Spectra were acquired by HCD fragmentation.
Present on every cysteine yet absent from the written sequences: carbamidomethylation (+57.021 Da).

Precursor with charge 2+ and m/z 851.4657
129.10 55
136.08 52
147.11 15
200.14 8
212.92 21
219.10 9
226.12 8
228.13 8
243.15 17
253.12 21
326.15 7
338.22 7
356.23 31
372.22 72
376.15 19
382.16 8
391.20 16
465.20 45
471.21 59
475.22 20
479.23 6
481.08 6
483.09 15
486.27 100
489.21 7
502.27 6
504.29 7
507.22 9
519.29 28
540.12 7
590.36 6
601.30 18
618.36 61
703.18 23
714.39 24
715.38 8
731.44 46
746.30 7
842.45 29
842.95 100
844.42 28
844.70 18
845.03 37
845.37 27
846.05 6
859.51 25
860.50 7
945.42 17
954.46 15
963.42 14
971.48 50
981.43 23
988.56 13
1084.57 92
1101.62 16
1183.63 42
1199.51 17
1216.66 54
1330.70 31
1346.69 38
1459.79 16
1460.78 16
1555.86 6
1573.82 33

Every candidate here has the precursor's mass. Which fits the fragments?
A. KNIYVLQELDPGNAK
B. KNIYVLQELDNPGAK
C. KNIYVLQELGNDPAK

Best fit: B
Match counts for b and y ions: 19 for A, 21 for B and 17 for C.

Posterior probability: 0.99
Explained peaks: y(1)-H2O at 129.10, immonium Y at 136.08, y(1) at 147.11, y(2)-H2O at 200.14, b(2)-NH3 at 226.12, int NI at 228.13, b(2) at 243.15, b(3)-H2O at 338.22, b(3) at 356.23, y(4) at 372.22, int NIY at 391.20, y(5) at 486.27, b(4)-NH3 at 502.27, int YVLQ at 504.29, b(4) at 519.29, a(5) at 590.36, y(6) at 601.30, b(5) at 618.36, y(7) at 714.39, b(6) at 731.44, precursor-H2O++ at 842.45, precursor-NH3++ at 842.95, b(7) at 859.51, y(9)-NH3 at 954.46, y(9) at 971.48, b(8) at 988.56, y(10) at 1084.57, b(9) at 1101.62, y(11) at 1183.63, b(10) at 1216.66, b(11) at 1330.70, y(12) at 1346.69, y(13) at 1459.79, y(13) isotope at 1460.78, y(14) at 1573.82